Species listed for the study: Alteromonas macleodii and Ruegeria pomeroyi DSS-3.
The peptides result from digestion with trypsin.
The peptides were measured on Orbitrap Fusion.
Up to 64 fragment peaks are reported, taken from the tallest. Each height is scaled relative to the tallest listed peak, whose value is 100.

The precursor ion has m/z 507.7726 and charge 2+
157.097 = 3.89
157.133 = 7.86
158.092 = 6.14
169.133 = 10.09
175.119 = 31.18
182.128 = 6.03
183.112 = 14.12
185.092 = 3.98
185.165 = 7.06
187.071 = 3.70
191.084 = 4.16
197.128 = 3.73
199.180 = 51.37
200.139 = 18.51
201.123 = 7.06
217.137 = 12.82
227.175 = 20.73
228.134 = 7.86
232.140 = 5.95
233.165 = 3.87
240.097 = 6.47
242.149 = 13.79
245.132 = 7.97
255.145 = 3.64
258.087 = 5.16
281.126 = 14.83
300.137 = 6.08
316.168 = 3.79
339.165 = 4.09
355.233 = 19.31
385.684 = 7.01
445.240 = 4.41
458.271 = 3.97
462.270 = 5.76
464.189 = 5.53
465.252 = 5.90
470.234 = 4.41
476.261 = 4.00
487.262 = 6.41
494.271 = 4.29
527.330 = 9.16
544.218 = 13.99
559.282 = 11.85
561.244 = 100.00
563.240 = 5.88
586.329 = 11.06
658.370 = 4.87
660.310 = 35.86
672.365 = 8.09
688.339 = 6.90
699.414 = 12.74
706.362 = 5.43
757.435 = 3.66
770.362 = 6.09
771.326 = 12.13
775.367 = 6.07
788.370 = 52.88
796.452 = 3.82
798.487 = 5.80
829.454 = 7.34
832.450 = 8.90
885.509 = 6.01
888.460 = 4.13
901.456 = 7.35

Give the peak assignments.
561.244 (y4); 788.370 (y6); 199.180 (a2); 660.310 (y5); 175.119 (y1); 227.175 (b2); 355.233 (b3); 200.139 (int(QV-CO)); 281.126 (y4 2+); 544.218 (y4-NH3); 242.149 (int(LQ)); 169.133 (int(VP-CO)); 228.134 (int(QV)); 901.456 (y7); 385.684 (y6-H2O 2+); 158.092 (y1-NH3); 770.362 (y6-H2O); 464.189 (y3); 197.128 (int(VP))

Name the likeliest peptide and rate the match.
LLQVPC[+57.0215]ER (0.99)

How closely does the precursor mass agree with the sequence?
m/z (calc) = 507.7737; error = -2.1 ppm.

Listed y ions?
y1, y3, y4, y5, y6 and y7.

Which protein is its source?
Carbon monoxide dehydrogenase operon C protein (coxC, Q5LQT6, Ruegeria pomeroyi), residues 257 to 264.